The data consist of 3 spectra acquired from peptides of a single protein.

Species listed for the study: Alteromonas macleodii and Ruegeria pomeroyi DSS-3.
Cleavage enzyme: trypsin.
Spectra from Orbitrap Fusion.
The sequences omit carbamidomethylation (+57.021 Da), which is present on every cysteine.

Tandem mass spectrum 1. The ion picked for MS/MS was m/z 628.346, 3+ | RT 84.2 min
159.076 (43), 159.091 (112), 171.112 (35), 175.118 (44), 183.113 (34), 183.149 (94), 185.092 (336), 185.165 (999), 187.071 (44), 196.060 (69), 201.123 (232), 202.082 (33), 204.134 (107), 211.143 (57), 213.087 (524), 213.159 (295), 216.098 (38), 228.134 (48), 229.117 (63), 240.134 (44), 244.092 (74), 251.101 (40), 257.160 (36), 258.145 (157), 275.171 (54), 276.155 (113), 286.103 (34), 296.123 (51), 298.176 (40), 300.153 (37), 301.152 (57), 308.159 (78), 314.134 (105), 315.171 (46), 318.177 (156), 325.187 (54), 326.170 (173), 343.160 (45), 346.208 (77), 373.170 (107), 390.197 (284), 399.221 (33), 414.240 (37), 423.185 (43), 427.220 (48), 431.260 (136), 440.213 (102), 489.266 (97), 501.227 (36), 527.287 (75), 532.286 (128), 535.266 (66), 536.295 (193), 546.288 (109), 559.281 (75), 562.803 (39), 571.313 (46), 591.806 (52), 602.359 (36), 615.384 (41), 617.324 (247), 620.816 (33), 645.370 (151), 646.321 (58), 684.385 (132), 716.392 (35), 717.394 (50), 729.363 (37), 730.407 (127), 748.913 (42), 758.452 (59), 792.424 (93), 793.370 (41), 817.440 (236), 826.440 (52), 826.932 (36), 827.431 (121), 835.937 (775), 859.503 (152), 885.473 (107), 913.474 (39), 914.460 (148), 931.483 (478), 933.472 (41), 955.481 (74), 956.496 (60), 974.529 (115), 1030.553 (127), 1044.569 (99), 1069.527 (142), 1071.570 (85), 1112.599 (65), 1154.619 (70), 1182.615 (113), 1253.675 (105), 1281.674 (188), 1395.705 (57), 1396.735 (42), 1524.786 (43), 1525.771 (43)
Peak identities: 185.165 [a2] | 213.159 [b2] | 258.145 [y2-H2O] | 276.155 [y2] | 300.153 [int AVE] | 343.160 [int VEN] | 373.170 [y3-NH3] | 390.197 [y3] | 489.266 [y4] | 684.385 [y12++] | 716.392 [y6] | 748.913 [y13++] | 792.424 [y14++] | 826.932 [y15-H2O++] | 827.431 [y7-H2O] | 835.937 [y15++] | 885.473 [y16++] | 1112.599 [y10] | 1253.675 [a12] | 1281.674 [b12]
Peptide call: LVSSEVRPAVENLVNEK
Match probability: 99%
Likely also present: DPINSLADLNGK/2 at m/z 628.83, with 204.134 [y2] | 213.087 [b2] | 318.177 [y3] | 326.170 [b3] | 431.260 [y4] | 440.213 [b4] | 546.288 [y5] | 617.324 [y6] | 730.407 [y7] | 817.440 [y8] | 931.483 [y9] | 1044.569 [y10]

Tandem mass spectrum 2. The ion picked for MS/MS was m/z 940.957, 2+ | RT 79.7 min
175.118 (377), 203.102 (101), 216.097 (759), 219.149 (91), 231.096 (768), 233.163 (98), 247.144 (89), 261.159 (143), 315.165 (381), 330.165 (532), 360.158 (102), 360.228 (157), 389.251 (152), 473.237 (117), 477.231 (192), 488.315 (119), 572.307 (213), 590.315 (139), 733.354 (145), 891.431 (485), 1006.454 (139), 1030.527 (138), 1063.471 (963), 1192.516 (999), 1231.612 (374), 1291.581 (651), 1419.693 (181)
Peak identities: 175.118 [y1] | 203.102 [a2] | 216.097 [int SAG] | 219.149 [int VF-CO] | 231.096 [b2] | 233.163 [int FL-CO] | 247.144 [int VF] | 261.159 [int FL] | 330.165 [b3] | 360.228 [int VFL] | 477.231 [b4] | 572.307 [b5-H2O] | 590.315 [b5] | 733.354 [y8] | 891.431 [y10] | 1006.454 [y11] | 1063.471 [y12] | 1192.516 [y13] | 1291.581 [y14]
Peptide call: TEVFLVEGDSAGGSAQTGR
Match probability: 90%

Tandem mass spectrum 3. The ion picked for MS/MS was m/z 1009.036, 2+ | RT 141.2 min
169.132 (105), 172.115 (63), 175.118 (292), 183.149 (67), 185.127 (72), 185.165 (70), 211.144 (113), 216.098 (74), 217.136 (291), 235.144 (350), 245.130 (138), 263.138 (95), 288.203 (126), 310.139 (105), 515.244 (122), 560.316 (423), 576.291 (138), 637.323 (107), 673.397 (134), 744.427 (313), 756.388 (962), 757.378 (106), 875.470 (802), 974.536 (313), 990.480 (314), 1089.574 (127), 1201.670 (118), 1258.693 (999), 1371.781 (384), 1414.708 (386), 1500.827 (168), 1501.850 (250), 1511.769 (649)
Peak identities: 175.118 [y1] | 185.127 [int AL] | 216.098 [int SQ] | 217.136 [a2] | 245.130 [b2] | 560.316 [y6] | 673.397 [y7] | 744.427 [y8] | 875.470 [y9] | 974.536 [y10] | 1201.670 [y12] | 1258.693 [y13] | 1371.781 [y14] | 1500.827 [y15]
Peptide call: MLGSQEIGNLVMALGTGIGR
Match probability: 90%

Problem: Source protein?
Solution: DNA gyrase subunit B (gyrB, Q5LWU8, Ruegeria pomeroyi).

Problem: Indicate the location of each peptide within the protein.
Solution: LVSSEVRPAVENLVNEK (348-364), TEVFLVEGDSAGGSAQTGR (426-444), MLGSQEIGNLVMALGTGIGR (469-488).

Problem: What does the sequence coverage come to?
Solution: Sequence coverage: 56/805 residues, 7%.